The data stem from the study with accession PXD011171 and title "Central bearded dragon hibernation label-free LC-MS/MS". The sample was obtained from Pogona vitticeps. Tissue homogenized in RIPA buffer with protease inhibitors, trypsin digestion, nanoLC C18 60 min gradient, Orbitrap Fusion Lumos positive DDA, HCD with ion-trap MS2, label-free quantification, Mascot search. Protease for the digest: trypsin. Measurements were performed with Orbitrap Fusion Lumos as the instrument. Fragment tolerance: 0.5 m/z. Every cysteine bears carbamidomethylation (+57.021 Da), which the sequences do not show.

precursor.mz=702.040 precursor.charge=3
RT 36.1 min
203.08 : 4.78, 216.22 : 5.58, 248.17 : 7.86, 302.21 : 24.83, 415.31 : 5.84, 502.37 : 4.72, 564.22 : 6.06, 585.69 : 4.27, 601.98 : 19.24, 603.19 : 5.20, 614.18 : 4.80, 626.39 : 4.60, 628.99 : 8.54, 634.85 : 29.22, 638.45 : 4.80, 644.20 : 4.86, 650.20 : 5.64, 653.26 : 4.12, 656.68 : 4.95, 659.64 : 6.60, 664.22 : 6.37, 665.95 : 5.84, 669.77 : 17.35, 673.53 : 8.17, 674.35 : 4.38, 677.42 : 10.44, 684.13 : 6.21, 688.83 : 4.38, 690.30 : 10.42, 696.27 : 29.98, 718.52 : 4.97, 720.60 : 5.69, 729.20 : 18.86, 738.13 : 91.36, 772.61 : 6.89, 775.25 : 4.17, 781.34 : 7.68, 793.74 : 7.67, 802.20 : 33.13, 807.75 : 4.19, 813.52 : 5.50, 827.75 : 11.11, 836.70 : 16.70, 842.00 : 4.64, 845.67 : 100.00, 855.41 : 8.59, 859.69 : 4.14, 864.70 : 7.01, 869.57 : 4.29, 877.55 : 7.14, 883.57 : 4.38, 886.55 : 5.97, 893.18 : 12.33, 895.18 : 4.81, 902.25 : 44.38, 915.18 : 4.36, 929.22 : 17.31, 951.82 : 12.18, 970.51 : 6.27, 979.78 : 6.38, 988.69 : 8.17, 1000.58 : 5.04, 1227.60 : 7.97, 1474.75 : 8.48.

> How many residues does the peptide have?
18 residues.

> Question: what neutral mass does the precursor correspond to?
In daltons, 2103.098, from (m/z − 1.00728) × 3.

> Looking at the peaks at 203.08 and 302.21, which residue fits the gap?
The difference is 99.13, which corresponds to valine (V), residue mass 99.07.

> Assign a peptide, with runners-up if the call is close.
SDVLSKPSQERPFKQETK - very high, 99%

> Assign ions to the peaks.
mz,ion
248.17,y2
877.55,y7
1474.75,y12
738.13,y12²⁺
802.20,y13²⁺
845.67,y14²⁺
902.25,y15²⁺
601.98,y15³⁺
951.82,y16²⁺
634.85,y16³⁺
203.08,b2
302.21,b3
415.31,b4
502.37,b5
1227.60,b11
864.70,b15²⁺
929.22,b16²⁺
979.78,b17²⁺
836.70,y14-H2O²⁺
893.18,y15-H2O²⁺
855.41,b15-H2O²⁺
970.51,b17-H2O²⁺
729.20,y12-H2O²⁺ or y12-NH3²⁺
696.27,prec-H2O³⁺

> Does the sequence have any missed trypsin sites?
missed=1; after K14.